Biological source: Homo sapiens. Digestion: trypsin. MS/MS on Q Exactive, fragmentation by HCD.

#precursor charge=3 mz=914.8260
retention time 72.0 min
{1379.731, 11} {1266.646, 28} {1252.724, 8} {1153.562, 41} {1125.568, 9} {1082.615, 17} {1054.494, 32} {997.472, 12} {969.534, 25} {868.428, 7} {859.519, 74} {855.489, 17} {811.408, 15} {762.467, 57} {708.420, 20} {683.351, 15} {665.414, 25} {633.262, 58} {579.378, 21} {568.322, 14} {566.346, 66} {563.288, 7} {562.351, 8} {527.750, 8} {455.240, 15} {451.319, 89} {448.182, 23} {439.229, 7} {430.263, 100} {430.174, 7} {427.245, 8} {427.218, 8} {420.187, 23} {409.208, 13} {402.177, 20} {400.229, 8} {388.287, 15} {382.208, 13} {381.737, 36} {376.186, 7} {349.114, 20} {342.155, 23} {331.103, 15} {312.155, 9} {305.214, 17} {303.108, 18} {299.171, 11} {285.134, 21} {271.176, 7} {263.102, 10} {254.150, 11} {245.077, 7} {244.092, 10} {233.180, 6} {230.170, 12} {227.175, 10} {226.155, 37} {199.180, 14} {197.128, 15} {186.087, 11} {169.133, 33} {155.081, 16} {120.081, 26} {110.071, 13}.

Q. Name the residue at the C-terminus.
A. Residue: lysine (K).

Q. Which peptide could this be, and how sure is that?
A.
1. FHGILDQGEGVLIIFDEPPVDK[TMTpro] | secure

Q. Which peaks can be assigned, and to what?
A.
y1+	451.319
y2+	566.346
y3+	665.414
y4+	762.467
y4++	381.737
y5+	859.519
y5++	430.263
b2+	285.134
b3+	342.155
b4+	455.240
b5+	568.322
b6+	683.351
b7+	811.408
b8+	868.428
b9+	997.472
b10+	1054.494
b10++	527.750
b11+	1153.562
b12+	1266.646
b13+	1379.731
a4+	427.245
a11+	1125.568
int(PV-CO)	169.133
int(QG)	186.087
int(PV)	197.128
int(IL-CO)	199.180
int(IL)	227.175
int(DQ)	244.092
int(DE)	245.077
int(FD)	263.102
int(PVD)	312.155
int(IFD)	376.186
int(PPVD)	409.208
H immonium	110.071
F immonium	120.081
tag ion	305.214

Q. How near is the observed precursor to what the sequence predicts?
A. The deviation from the calculated m/z of 914.8273 is -1.4 ppm.

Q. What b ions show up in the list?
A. b2, b3, b4, b5, b6, b7, b8, b9, b10, b11, b12 and b13.

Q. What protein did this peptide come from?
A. 26S proteasome non-ATPase regulatory subunit 11 (PSMD11, O00231), residues 374 to 395.

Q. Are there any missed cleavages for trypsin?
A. Zero missed sites.